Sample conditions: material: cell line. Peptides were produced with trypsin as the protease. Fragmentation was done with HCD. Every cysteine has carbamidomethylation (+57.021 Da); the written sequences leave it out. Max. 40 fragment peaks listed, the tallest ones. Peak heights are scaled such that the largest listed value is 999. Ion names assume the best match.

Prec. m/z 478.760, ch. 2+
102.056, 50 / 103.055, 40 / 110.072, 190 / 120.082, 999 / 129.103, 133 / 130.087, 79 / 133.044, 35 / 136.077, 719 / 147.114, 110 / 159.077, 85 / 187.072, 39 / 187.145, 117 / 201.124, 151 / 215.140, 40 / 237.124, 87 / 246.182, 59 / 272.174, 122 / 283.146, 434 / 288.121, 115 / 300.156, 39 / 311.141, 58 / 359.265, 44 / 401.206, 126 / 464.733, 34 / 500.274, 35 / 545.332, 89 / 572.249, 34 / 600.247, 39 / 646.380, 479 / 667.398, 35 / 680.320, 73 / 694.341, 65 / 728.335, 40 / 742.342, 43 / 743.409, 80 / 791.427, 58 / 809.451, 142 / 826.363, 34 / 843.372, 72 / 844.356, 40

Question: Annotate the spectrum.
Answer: 147.114 y1 +K; 246.182 y2 +V; 359.265 y3 +L; 545.332 y5 +GE; 646.380 y6 +T; 809.451 y7 +Y; 311.141 b2 +FY; 129.103 y1-H2O; 130.087 y1-NH3; 791.427 y7-H2O; 283.146 a2; 159.077 int TG; 187.072 int GE; 288.121 int TGE; 300.156 int GEL; 401.206 int TGEL; 102.056 imm E; 120.082 imm F; 136.077 imm Y

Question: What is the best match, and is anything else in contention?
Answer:
  FYTGELVK: firm

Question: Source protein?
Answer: Polyamine-transporting ATPase 13A3 (ATP13A3, Q9H7F0), residues 370 to 377.

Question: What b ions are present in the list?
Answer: b2.

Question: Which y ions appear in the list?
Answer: y1, y2, y3, y5, y6 and y7.

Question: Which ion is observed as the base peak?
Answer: m/z 120.082 represents imm F, namely the immonium ion of phenylalanine.